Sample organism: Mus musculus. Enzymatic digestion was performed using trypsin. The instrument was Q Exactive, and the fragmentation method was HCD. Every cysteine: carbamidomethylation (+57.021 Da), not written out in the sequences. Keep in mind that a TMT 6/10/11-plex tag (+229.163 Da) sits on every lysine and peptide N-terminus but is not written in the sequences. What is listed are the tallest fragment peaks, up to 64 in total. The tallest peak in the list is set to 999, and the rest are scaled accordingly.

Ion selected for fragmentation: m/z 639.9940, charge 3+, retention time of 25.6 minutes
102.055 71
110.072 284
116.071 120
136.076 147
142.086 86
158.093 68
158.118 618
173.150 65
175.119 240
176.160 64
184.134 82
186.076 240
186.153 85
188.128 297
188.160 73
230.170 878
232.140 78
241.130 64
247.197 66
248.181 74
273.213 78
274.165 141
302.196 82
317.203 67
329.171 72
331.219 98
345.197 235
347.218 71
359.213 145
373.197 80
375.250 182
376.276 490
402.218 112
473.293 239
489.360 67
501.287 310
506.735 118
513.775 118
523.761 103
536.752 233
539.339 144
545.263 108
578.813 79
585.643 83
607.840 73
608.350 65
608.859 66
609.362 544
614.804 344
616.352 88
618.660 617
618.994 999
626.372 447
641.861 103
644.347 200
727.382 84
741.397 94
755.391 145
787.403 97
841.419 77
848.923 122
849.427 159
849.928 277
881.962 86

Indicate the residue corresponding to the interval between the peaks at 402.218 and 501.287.
The gap equals 99.069 and corresponds to valine (V), which has a residue mass of 99.068.

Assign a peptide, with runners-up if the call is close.
DGVE(me)M(ox)TREDSYK, 90%

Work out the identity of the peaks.
102.055 [immonium E]; 136.076 [immonium Y]; 230.170 [tag ion]; 317.203 [a1]; 345.197 [b1]; 376.276 [y1]; 402.218 [b2]; 473.293 [a3]; 501.287 [b3]; 513.775 [y6++]; 539.339 [y2]; 616.352 [a4]; 618.660 [precursor-CH4SO+++]; 618.994 [precursor-CH4SO+++ iso1]; 626.372 [y3]; 644.347 [b4]; 727.382 [b5-CH4SO]; 741.397 [y4]